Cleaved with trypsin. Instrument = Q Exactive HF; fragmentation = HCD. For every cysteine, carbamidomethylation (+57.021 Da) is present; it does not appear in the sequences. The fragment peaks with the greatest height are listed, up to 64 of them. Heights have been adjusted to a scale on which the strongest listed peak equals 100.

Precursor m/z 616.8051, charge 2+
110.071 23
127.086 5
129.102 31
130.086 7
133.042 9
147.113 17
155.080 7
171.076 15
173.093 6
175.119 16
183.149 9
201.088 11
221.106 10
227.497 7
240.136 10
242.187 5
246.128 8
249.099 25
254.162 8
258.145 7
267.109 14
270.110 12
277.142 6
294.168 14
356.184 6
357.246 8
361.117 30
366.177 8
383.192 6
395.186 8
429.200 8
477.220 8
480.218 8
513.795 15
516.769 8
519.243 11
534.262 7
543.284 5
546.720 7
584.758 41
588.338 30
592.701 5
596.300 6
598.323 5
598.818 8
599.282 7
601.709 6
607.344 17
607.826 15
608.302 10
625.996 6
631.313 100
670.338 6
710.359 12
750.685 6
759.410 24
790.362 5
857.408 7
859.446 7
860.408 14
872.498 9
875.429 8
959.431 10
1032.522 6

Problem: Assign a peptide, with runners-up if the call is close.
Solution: AECLKPGQSSR (prob. 0.99)

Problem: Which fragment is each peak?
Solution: y1 +R = 175.119, y5 = 534.262, y6 +P = 631.313, y7 +K = 759.410, y8 +L = 872.498, y9 +C = 1032.522, y9^2 = 516.769, b2 +AE = 201.088, b3 +C = 361.117, b9-H2O^2 = 477.220, a2 = 173.093, precursor-NH3^2 = 608.302, imm C(cam) = 133.042